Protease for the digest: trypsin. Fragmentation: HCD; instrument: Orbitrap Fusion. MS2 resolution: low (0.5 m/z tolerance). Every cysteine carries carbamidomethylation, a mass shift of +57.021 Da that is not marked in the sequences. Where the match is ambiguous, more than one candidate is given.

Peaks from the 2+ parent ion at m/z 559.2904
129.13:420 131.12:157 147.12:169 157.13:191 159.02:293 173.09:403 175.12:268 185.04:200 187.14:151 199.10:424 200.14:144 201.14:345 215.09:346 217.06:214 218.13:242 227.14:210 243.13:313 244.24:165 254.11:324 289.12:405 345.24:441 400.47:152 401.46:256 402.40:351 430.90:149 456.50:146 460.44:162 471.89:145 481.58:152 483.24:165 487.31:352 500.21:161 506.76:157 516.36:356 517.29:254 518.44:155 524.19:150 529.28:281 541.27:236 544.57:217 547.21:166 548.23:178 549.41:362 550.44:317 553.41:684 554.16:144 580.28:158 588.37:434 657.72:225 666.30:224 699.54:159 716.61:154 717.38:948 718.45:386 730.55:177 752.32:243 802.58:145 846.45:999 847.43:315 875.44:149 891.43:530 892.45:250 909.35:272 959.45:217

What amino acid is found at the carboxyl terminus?
K = lysine.

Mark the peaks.
147.12 y1+ +K | 218.13 y2+ +A | 289.12 y3+ +A | 402.40 y4+ +L | 517.29 y5+ +D | 588.37 y6+ +A | 717.38 y7+ +E | 846.45 y8+ +E | 959.45 y9+ +L | 159.02 b2+ +AS | 129.13 y1-H2O+ | 254.11 b3-H2O+ | 131.12 a2+ | 718.45 y7+ isotope | 847.43 y8+ isotope

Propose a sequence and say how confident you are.
ASLEEADLAAK
P(correct): 99%
Next best: none in contention

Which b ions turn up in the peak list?
b2.

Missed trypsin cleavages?
The peptide contains none.